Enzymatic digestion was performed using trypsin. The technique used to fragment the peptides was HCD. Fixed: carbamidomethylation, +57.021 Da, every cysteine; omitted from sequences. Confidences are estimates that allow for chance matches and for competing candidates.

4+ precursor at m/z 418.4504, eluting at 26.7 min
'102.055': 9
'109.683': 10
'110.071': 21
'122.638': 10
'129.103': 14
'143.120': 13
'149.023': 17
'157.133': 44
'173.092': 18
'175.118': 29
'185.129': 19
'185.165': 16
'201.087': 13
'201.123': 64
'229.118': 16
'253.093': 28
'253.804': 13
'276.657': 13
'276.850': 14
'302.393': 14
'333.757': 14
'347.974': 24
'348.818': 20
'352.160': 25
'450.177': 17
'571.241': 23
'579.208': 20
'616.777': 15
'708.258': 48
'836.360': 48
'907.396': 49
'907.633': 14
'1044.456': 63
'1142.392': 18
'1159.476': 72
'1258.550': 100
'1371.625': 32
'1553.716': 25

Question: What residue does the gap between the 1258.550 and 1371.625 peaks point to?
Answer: The spacing comes out at 113.075. That corresponds to leucine or isoleucine (L/I), residue mass 113.084.

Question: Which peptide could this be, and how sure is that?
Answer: {"VEALVDHAKEECDR": 0.99}

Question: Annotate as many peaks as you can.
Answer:
y10+: 1258.550
y9+: 1159.476
a2+: 201.123
y8+: 1044.456
y7+: 907.396
y5+: 708.258
y6+: 836.360
int(AL-CO): 157.133
y11+: 1371.625
y1+: 175.118
int(DH): 253.093
int(VDH): 352.160
y13-H2O+: 1553.716
y9-H2O++: 571.241
imm(H): 110.071
y4+: 579.208
y8+++: 348.818
int(AL): 185.129
int(EA-CO): 173.092
y3+: 450.177
b2+: 229.118
int(EA): 201.087
imm(E): 102.055

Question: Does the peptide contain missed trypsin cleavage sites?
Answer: No cut occurred after K9, so the count is 1.

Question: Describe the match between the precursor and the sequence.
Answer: Calculated m/z 418.4505 implies an error of -0.3 ppm.

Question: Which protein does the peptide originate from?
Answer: Prosaposin (PSAP, P26779, Bos taurus), residues 220 to 233.

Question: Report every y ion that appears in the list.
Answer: y1, y3, y4, y5, y6, y7, y8, y9, y10 and y11.